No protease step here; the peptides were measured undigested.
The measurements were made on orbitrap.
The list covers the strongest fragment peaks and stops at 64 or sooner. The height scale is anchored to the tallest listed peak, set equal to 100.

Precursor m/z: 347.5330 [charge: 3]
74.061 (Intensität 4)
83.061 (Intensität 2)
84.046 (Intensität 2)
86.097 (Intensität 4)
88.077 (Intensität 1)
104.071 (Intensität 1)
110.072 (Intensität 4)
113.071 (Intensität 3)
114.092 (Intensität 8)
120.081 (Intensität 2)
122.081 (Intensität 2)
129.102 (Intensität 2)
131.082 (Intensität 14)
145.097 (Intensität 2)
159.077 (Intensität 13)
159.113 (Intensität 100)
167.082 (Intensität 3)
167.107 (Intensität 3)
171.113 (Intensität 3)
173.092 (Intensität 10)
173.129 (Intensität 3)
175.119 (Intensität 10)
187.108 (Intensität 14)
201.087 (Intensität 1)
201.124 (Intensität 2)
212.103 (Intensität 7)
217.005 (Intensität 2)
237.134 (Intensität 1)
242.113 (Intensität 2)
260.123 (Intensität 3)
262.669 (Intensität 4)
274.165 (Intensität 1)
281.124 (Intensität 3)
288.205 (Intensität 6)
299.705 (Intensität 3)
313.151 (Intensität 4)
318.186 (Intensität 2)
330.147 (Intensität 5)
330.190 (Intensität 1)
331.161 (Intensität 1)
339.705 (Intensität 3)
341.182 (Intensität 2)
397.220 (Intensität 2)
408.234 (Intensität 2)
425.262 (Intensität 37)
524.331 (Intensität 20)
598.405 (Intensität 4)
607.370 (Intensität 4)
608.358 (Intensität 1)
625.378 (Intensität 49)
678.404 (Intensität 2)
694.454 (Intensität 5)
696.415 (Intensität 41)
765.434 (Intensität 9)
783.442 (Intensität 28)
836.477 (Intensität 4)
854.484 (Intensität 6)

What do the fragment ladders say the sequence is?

The neutral mass calculated from the precursor m/z 347.5330 and charge 3+ is 1039.577 Da.

y ladder from the C-terminus, baseline water + proton = 19.018:
y1 175.119: +156.101 = R
y2 288.205: +113.086 = L/I
y3 425.262: +137.057 = H
y4 524.331: +99.069 = V
y5 625.378: +101.047 = T
y6 696.415: +71.037 = A
y7 783.442: +87.027 = S
y8 854.484: +71.042 = A
From: last y ion; to: whole peptide (MH+); difference: 186.10 = perhaps S + V (order unknown)

Putting the steps together: [186.10 Da]ASATVHLR. This is not a full sequence. Leu and Ile weigh the same, so both are written L.

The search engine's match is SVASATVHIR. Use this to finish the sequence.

186.10: SV, 186.100 by calculation
Peptide mass: 1039.577 Da (calculated).

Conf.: near certain, 99%
Peak labels:
* 159.11 = a2
* 625.38 = y5
* 696.42 = y6
* 425.26 = y3
* 783.44 = y7
* 524.33 = y4
* 131.08 = AS-CO internal
* 187.11 = b2
* 159.08 = AS internal
* 175.12 = y1
* 173.09 = AT internal
* 765.43 = y7-H2O
* 288.21 = y2
* 854.48 = y8
* 836.48 = y8-H2O
* 607.37 = y5-H2O
* 74.06 = Imm-T
* 86.10 = Imm-L/I
* 262.67 = y4^2+
* 110.07 = Imm-H
* 260.12 = SAT internal
* 171.11 = VA internal
* 339.71 = y6-H2O^2+
* 173.13 = TV-CO internal
* 242.11 = SAT-H2O internal
* 408.23 = y3-NH3
* 678.40 = y6-H2O
* 201.12 = TV internal
* 145.10 = AT-CO internal
* 331.16 = ASAT internal
* 237.13 = VH internal